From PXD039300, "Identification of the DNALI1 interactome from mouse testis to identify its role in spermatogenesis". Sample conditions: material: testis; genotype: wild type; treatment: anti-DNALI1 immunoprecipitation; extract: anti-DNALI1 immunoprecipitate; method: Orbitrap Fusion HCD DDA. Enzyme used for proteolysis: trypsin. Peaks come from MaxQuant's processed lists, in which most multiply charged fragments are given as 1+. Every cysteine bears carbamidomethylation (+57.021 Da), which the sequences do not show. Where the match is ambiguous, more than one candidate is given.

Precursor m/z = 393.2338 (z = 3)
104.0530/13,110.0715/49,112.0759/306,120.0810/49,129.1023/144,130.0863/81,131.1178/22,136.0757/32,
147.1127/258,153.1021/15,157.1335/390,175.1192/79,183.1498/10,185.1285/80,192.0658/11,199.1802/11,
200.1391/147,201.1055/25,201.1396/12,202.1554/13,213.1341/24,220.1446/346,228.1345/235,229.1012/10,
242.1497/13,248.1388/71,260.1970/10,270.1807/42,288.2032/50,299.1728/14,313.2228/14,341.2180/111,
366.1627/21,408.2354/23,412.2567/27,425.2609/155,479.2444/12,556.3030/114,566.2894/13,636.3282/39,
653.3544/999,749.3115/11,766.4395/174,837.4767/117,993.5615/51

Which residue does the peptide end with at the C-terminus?
Arginine [R].

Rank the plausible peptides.
* ALK(+27.99)ALPMHIR | strong

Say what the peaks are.
  175.1192 y1
  288.2032 y2
  425.2609 y3
  213.1341 y3²⁺
  556.3030 y4
  653.3544 y5
  766.4395 y6
  837.4767 y7
  993.5615 y8
  185.1285 b2
  341.2180 b3
  412.2567 b4
  408.2354 y3-NH3
  636.3282 y5-NH3
  157.1335 a2
  313.2228 a3
  200.1391 int(K(+27.99)A-CO)
  201.1055 int(PM-CO)
  228.1345 int(K(+27.99)A)
  229.1012 int(PM)
  270.1807 int(LK(+27.99))
  366.1627 int(PMH)
  479.2444 int(LPMH)
  104.0530 imm M
  110.0715 imm H

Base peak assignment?
At m/z 653.3544 the ion is y5, which denotes the last 5 residues (PMHIR), charge 1+.

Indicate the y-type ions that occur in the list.
y1, y2, y3, y4, y5, y6, y7 and y8.